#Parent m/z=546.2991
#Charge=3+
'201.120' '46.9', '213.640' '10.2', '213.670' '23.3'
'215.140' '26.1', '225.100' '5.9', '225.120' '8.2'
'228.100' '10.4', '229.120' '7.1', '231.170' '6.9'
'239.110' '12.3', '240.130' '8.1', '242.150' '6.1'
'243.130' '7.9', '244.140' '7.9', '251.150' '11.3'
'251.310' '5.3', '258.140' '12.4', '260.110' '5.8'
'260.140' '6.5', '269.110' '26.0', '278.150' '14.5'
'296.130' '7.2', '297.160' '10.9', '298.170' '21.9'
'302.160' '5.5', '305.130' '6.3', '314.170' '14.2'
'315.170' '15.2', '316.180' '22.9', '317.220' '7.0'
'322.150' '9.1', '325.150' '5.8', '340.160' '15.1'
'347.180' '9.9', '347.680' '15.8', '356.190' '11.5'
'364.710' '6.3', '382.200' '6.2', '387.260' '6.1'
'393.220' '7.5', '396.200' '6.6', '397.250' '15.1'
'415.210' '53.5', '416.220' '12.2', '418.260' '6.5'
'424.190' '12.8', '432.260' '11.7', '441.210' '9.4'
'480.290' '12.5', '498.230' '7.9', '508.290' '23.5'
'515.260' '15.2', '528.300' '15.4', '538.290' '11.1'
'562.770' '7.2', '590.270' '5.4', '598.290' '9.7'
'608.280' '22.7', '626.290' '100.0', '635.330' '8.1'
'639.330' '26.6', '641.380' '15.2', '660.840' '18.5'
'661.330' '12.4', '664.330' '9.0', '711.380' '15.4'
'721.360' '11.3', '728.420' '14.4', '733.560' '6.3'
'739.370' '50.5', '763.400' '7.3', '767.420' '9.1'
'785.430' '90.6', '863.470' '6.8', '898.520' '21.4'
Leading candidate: TTHTGQILGSLIHMK
Certainty: high
Next best: -
Calculated mass: 1635.8767 Da; Mass error: -0.7 ppm; Share of listed intensity explained: 48%; Bonds covered: 11 of 14; Protein match: Carboxylic ester hydrolase (Ces2h, Q32Q55); Residues: 34-48
Ion assignments: b6 = 626.290, y7 = 785.430, y3 = 415.210, b7 = 739.370, b6-H2O = 608.280, y8 = 898.520, y6-NH3 = 711.380, y4 = 528.300, y5 = 641.380, b3 = 340.160, y2 = 278.150, y6 = 728.420, int. HTGQ = 424.190, y6-NH3++ = 356.190, b7-H2O = 721.360, int. IH = 251.150, a6 = 598.290, b4 = 441.210, b3-H2O = 322.150, y7-H2O = 767.420, b5 = 498.230, y7++ = 393.220, y2-H2O = 260.140, y6++ = 364.710, b6-NH3++ = 305.130, int. QI = 242.150

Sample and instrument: Sample species: Rattus norvegicus. The digestion used trypsin. Instrument | Q Exactive HF-X.